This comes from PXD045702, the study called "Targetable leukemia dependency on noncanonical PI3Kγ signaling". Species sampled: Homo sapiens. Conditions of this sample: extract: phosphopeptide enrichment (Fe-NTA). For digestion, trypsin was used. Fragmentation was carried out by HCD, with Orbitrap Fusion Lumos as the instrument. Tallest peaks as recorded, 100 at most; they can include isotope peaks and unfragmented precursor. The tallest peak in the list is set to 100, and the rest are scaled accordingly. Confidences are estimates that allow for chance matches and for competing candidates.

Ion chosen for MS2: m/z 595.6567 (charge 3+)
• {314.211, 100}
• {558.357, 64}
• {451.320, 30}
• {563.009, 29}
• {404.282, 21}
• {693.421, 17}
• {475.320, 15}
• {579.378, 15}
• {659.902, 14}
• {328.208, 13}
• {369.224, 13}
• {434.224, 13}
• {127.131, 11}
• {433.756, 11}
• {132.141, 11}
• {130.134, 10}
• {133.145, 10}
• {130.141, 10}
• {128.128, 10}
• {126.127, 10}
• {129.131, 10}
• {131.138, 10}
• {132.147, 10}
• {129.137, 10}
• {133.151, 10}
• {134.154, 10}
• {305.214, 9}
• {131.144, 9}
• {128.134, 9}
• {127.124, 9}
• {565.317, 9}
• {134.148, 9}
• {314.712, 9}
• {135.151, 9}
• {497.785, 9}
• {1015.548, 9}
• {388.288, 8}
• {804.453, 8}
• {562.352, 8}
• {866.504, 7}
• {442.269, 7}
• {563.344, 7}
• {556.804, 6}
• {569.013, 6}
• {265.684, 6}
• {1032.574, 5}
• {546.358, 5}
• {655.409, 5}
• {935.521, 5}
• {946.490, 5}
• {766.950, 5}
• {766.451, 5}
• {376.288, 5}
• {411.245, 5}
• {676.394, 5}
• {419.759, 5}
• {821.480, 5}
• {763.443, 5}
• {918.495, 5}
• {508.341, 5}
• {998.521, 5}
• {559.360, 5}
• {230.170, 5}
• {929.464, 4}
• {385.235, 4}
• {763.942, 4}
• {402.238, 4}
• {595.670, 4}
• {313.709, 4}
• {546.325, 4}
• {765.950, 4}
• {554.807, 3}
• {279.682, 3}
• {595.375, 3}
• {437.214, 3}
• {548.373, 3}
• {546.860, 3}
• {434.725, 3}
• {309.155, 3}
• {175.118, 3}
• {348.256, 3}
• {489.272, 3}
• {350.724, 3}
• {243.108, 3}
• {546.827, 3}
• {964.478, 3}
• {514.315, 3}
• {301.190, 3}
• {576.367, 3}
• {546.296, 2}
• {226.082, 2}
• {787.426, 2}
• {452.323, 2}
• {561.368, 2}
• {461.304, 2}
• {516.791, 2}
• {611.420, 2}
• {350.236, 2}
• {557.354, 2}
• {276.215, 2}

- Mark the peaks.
  451.320 [y1], 579.378 [y2], 693.421 [y3], 821.480 [y4], 411.245 [y4^2], 935.521 [y5], 1032.574 [y6], 516.791 [y6^2], 565.317 [y7^2], 404.282 [b1], 475.320 [b2], 964.478 [b6], 561.368 [y2-H2O], 562.352 [y2-NH3], 676.394 [y3-NH3], 804.453 [y4-NH3], 918.495 [y5-NH3], 1015.548 [y6-NH3], 556.804 [y7-NH3^2], 558.357 [b3-H3PO4], 655.409 [b4-H3PO4], 866.504 [b6-H3PO4], 376.288 [a1], 243.108 [int NQ], 309.155 [int PPN], 437.214 [int PPNQ], 305.214 [cleaved tag], 126.127 [reporter ion], 127.124 [reporter ion], 127.131 [reporter ion], 128.128 [reporter ion], 128.134 [reporter ion], 129.131 [reporter ion], 129.137 [reporter ion], 130.134 [reporter ion], 130.141 [reporter ion], 131.138 [reporter ion], 131.144 [reporter ion], 132.141 [reporter ion], 132.147 [reporter ion], 133.145 [reporter ion], 133.151 [reporter ion], 134.148 [reporter ion], 134.154 [reporter ion], 135.151 [reporter ion], 452.323 [y1 iso1], 559.360 [b3-H3PO4 iso1]

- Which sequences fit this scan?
  (tmtpro)-VAT(ph)PPNQNQK(tmtpro), probability 99%

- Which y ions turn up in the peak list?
  y1, y2, y3, y4, y5, y6 and y7.

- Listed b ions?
  b1, b2 and b6.